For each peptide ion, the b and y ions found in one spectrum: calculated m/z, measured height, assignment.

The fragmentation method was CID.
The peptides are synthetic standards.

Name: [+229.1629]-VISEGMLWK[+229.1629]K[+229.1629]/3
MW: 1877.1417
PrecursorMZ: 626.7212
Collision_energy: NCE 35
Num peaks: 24
188.642 10 y1^2+
329.239 230 b1
367.270 40 y2^2+
376.276 300 y1
442.323 130 b2
460.310 220 y3^2+
516.852 180 y4^2+
529.355 100 b3
582.372 70 y5^2+
610.883 599 y6^2+
658.397 180 b4
675.404 110 y7^2+
715.419 110 b5
718.920 420 y8^2+
733.534 130 y2
751.944 410 b9^2+
775.462 999 y9^2+
846.459 160 b6
919.613 110 y3
959.543 170 b7
1032.697 30 y4
1145.623 40 b8
1163.738 10 y5
1220.759 20 y6

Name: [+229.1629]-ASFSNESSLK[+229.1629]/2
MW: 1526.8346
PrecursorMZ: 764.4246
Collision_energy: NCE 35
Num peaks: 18
301.207 290 b1
376.276 659 y1
388.239 400 b2
489.360 360 y2
535.308 310 b3
576.392 390 y3
622.340 250 b4
663.424 999 y4
736.383 360 b5
792.466 330 y5
865.425 789 b6
906.509 370 y6
952.457 210 b7
993.541 669 y7
1039.489 360 b8
1140.610 370 y8
1152.573 380 b9
1227.642 739 y9

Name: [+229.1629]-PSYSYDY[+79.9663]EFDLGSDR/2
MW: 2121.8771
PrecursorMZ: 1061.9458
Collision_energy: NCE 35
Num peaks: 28
377.178 30 y3
414.255 110 b2
434.199 100 y4
547.283 999 y5
577.318 200 b3
648.743 20 y10^2+
662.310 100 y6
664.350 160 b4
773.790 10 y12^2+
809.379 230 y7
827.414 120 b5
898.838 20 y14^2+
938.421 90 y8
942.441 939 b6
1181.451 679 y9
1185.470 50 b7
1296.478 120 y10
1314.513 160 b8
1459.541 120 y11
1461.581 130 b9
1546.573 190 y12
1576.608 889 b10
1689.692 120 b11
1709.637 80 y13
1746.714 60 b12
1796.669 30 y14
1833.746 10 b13
1948.773 180 b14